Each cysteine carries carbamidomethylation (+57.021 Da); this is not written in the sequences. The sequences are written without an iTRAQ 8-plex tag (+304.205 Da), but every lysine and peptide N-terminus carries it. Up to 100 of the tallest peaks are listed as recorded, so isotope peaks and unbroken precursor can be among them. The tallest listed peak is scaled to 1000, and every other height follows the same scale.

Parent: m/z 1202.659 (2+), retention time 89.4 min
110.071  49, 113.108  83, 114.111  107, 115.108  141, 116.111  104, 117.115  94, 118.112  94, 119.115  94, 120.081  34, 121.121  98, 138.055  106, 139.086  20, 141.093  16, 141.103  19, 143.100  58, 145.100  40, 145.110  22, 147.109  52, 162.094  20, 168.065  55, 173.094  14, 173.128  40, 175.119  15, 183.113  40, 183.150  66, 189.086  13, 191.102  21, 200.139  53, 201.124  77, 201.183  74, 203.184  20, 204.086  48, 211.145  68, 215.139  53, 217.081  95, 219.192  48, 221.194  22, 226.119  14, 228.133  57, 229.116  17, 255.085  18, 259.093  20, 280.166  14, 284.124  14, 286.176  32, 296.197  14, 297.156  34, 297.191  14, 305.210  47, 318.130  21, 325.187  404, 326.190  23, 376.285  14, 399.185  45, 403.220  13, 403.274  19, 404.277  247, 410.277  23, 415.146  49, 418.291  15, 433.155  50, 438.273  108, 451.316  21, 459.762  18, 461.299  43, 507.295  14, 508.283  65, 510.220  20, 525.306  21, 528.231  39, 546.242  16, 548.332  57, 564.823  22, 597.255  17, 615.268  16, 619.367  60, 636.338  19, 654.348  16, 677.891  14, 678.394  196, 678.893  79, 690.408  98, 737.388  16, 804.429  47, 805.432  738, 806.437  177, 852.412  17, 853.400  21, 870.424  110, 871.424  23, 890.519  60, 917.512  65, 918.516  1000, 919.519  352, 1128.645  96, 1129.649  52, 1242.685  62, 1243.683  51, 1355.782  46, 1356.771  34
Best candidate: VGSAADIPINISETDLSLLTA [99%]
Chemical formula: C98[13C]7H178N25[15N]O37
Explained intensity: 71%
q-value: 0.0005
Source protein: Filamin-A (FLNA, P21333)
Protein positions: 1965-1985
Taxon: Homo sapiens
Neutral mass: 2403.303 Da
Termini: one end was not made by the enzyme
Labelled peaks: 918.516 b7; 805.432 b6; 325.187 int PIN; 919.519 b7 M+1; 404.277 b1; 806.437 b6 M+1; 115.108 reporter; 114.111 reporter; 116.111 reporter; 690.408 b5; 121.121 reporter; 1128.645 b9; 217.081 int SE; 117.115 reporter; 118.112 reporter; 119.115 reporter; 113.108 reporter; 201.124 int IS; 211.145 int IP; 183.150 int IP-CO; 1242.685 b10; 619.367 b4; 890.519 a7; 228.133 int IN; 548.332 b3; 200.139 int IN-CO; 215.139 int LT; 1129.649 b9 M+1; 1243.683 b10 M+1; 433.155 int SETD; 305.210 whole tag; 1355.782 b11; 461.299 b2; 183.113 int IS-H2O; 173.128 int IS-CO; 286.176 y3-H2O; 326.190 int PIN M+1; 191.102 y2; 318.130 int SET; 229.116 int DI; 173.094 y2-H2O; 376.285 a1; 189.086 int SE-CO

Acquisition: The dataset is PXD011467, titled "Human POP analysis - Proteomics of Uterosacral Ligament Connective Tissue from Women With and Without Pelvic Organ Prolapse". This sample is of Homo sapiens origin. Sample details: material: uterosacral ligament connective tissue. The protein sample was treated with trypsin for digestion. MS/MS acquired on Q Exactive.